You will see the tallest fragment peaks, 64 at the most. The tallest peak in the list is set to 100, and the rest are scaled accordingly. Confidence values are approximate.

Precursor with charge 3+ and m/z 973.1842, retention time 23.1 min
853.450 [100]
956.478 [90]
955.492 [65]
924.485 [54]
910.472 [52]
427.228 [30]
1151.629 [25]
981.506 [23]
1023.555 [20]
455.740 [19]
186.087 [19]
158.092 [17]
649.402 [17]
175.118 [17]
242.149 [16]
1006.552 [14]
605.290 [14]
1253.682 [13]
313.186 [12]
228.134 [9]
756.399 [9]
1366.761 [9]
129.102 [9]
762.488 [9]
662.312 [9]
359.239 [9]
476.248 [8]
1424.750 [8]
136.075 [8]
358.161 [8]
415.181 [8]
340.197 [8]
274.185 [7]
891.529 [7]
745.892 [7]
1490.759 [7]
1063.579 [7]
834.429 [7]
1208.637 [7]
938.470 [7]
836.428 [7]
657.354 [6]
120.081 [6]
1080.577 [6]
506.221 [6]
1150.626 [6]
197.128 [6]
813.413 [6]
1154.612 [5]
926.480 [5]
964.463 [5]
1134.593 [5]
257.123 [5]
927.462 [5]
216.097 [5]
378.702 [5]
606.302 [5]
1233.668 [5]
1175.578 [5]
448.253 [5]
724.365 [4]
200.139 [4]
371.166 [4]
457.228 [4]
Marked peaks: no ion series assigned
Leading candidate: unassigned

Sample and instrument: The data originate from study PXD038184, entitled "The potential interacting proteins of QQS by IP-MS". Species sampled: Arabidopsis thaliana. The sample: material: anthers; time: flower stage 12-15; extract: immunoprecipitate. Proteolytic enzyme: trypsin. Fragmentation was carried out by HCD, with LTQ as the instrument.